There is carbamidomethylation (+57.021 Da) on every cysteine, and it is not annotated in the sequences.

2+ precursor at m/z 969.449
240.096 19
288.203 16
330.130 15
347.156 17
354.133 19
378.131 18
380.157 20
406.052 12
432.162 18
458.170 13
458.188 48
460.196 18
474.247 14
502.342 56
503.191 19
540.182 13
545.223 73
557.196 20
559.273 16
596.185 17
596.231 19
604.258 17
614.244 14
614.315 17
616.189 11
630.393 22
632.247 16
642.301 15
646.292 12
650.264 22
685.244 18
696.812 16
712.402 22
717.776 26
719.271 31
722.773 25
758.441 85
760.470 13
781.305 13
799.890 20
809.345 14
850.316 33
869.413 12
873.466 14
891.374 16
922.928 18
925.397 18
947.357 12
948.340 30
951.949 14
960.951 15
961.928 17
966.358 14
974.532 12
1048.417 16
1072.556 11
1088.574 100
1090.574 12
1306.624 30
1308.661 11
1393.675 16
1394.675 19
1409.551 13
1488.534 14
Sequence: AEEQSSSMNTDQQTIIR, probability 99%
Calculated monoisotopic mass: 1936.8796 Da
Cleavages seen: 13 of 16
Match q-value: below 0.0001
Source protein: Uncharacterized protein (BruAb1_1602, Q57BQ9)
Species: Brucella abortus
Neutral mass: 1936.883 Da
Residues the ladder does not order: A1-E2, T14-I15, I16-R17
Labelled peaks:
y(9)	1088.574
y(6)	758.441
b(5)	545.223
y(4)	502.342
b(4)	458.188
b(8)	850.316
b(7)	719.271
y(11)	1306.624
y(5)	630.393
y(12) isotope	1394.675
y(16)-NH3 2+	925.397
a(6)	604.258
y(2)	288.203
b(6)	632.247
y(12)	1393.675
b(3)	330.130
precursor-NH3 2+	960.951
b(6)-H2O	614.244
y(7)	873.466
b(9)-NH3	947.357
y(15) 2+	869.413
y(8)	974.532

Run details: The specimen is from Brucella abortus. Sample details: material: cell lysate; extract: Strep-tag affinity pull-down of MpcA (MagStrep XT beads). Digested with trypsin. For these measurements the instrument was timsTOF Pro.